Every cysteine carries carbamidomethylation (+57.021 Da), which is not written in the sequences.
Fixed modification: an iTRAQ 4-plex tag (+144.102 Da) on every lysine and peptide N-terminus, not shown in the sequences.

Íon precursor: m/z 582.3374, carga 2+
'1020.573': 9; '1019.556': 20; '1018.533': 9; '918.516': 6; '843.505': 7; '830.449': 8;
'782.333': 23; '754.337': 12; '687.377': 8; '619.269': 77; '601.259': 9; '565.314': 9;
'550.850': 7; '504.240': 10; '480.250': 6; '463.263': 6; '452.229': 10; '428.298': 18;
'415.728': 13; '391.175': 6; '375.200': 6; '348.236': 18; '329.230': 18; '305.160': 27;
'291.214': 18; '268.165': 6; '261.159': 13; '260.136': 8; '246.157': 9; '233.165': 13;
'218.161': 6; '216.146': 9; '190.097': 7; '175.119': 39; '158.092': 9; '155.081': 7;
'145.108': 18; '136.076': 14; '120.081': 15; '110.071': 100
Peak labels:
ion	m/z
y1	175.119
y7	918.516
b1	246.157
y1-NH3	158.092
a1	218.161
immonium F	120.081
cleaved tag	145.108
Match: TNIFQIQR - likely; LEKEEAR picked at isotope +1 - unlikely
Neutral mass: 1162.660 Da

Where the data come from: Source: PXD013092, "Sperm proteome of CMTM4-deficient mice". Material from Mus musculus was analysed. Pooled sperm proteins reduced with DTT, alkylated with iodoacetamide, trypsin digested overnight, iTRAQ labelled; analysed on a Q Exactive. Digest: trypsin. Which instrument? Q Exactive.